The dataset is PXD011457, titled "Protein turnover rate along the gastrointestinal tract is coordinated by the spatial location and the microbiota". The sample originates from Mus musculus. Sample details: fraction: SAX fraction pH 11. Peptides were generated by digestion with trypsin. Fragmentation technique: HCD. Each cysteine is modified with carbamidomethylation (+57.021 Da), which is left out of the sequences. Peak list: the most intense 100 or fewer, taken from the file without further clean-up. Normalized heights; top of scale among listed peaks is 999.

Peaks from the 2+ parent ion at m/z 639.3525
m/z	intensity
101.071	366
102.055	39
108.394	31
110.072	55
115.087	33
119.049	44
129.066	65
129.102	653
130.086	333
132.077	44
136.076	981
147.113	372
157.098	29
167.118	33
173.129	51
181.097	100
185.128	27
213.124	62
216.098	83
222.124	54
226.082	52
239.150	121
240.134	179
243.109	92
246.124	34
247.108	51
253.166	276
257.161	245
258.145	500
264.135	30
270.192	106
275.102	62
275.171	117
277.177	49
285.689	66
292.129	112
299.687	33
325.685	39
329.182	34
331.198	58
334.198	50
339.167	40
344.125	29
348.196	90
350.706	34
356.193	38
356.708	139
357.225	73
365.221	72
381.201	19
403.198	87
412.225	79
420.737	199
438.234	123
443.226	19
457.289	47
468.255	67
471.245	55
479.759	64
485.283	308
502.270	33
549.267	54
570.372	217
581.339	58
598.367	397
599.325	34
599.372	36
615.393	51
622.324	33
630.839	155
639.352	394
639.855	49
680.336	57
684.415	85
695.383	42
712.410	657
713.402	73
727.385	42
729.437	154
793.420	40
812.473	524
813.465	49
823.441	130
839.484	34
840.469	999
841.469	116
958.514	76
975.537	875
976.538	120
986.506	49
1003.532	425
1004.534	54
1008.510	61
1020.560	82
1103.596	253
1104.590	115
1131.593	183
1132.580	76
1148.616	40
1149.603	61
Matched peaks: 840.469 (b7), 136.076 (imm. Y), 975.537 (a8), 712.410 (b6), 129.102 (y1-H2O), 812.473 (a7), 258.145 (y2-NH3), 1003.532 (b8), 598.367 (b5), 639.352 (p++), 147.113 (y1), 101.071 (imm. Q), 130.086 (y1-NH3), 485.283 (b4), 253.166 (b2-NH3), 1103.596 (a9), 257.161 (y2-H2O), 570.372 (a5), 420.737 (b7++), 1131.593 (b9), 630.839 (p-NH3++), 356.708 (b6++), 823.441 (b7-NH3), 438.234 (y3), 976.538 (a8 isotope), 275.171 (y2), 841.469 (b7 isotope), 1104.590 (a9 isotope), 292.129 (internal-QY), 270.192 (b2), 243.109 (internal-NQ), 348.196 (b6-NH3++), 684.415 (a6), 216.098 (internal-SQ), 412.225 (b7-NH3++), 357.225 (b3), 468.255 (b4-NH3), 1008.510 (y8), 581.339 (b5-NH3), 680.336 (y5), 1004.534 (b8 isotope), 549.267 (y4-NH3), 986.506 (b8-NH3), 639.855 (p++ isotope), 457.289 (a4), 695.383 (b6-NH3), 793.420 (y6), 356.193 (internal-QLN), 599.372 (b5 isotope), 329.182 (internal-SQL), 299.687 (b5++), 502.270 (b8++), 264.135 (internal-QY-CO), 443.226 (internal-SQLN)
Ranking:
1. LRSQLNQYQK, 99%
PTMs: none
Chemical formula: C55H92N18O17
Calculated monoisotopic mass: 1276.6888 Da
Mass error: +1.3 ppm
Cleavages seen: 8 of 9
Protein: Protein POF1B (Pof1b, Q8K4L4)
Protein positions: 476-485
Protein's organism: Mus musculus